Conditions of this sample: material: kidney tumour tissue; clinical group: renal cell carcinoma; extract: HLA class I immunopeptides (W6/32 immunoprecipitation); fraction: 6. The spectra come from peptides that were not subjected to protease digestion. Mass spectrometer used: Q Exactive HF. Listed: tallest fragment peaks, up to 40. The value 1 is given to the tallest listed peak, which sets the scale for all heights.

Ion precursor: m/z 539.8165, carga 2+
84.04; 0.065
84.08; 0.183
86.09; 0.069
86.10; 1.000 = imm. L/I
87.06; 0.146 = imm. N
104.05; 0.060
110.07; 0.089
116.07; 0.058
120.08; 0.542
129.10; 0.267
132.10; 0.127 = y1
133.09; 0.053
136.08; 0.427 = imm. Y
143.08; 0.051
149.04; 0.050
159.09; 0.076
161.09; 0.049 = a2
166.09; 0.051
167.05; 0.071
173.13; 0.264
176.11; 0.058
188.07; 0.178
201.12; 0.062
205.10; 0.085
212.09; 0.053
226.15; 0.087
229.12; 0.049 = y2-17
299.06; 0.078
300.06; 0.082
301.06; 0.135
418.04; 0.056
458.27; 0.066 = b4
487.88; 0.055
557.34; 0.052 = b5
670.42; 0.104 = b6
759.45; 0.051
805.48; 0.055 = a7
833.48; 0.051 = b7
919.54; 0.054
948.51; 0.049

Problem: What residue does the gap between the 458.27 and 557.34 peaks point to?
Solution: A gap of 99.07 fits valine (V), residue mass 99.07.

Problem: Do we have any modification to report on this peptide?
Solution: No reportable modification.

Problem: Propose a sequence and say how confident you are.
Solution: STLRVLYNL
ID confidence: 99%

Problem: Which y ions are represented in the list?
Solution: y1.

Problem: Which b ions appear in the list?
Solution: b4, b5, b6 and b7.

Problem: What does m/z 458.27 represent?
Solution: The signal at m/z 458.27 is annotated b4: the first 4 residues (STLR), charge 1+.

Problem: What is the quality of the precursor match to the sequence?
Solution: Calc. m/z 539.8164, error +0.2 ppm.